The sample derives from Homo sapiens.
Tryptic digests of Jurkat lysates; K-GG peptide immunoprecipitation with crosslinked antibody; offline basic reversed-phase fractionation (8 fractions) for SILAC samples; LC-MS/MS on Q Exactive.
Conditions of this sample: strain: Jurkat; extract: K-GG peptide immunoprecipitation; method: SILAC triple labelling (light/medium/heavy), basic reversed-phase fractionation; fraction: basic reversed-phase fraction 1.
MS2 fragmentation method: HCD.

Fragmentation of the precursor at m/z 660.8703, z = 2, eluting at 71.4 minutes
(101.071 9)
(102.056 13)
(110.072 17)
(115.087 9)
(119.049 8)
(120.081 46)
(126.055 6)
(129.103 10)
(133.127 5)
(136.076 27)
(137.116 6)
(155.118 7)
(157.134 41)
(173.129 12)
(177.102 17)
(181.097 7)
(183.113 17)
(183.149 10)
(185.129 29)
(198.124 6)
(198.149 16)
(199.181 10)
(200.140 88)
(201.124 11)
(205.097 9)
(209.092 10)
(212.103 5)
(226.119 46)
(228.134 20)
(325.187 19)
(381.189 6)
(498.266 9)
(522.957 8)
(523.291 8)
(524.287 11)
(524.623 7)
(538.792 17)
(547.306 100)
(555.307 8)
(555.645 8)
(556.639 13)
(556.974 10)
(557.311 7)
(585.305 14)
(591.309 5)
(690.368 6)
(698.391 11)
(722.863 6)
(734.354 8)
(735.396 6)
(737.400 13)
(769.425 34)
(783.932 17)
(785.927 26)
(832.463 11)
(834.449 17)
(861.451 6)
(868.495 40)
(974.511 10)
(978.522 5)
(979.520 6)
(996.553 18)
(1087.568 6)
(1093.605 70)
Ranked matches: {"NLPQVALSFGFK": "99%"}
Modifications: none; Elemental formula: C63H97N15O16; Error: +1.7 ppm; Taxon: Homo sapiens; Observed mass: 1319.726 Da; Stretches of unproven order: N1-L2, F9-K12
Peak annotations: Q immonium at 101.071; F immonium at 120.081; y1-H2O at 129.103; internal-AL-CO at 157.134; internal-LS-CO at 173.129; internal-FG-CO at 177.102; internal-LS-H2O at 183.113; internal-AL at 185.129; internal-PQ-CO at 198.124; a2 at 200.140; internal-LS at 201.124; internal-FG at 205.097; internal-PQ at 226.119; b2 at 228.134; b3 at 325.187; y4 at 498.266; y10-NH3 2+ at 538.792; y10 2+ at 547.306; y5 at 585.305; y6 at 698.391; y7 at 769.425; y8 at 868.495; y9-NH3 at 979.520; y9 at 996.553; y10 at 1093.605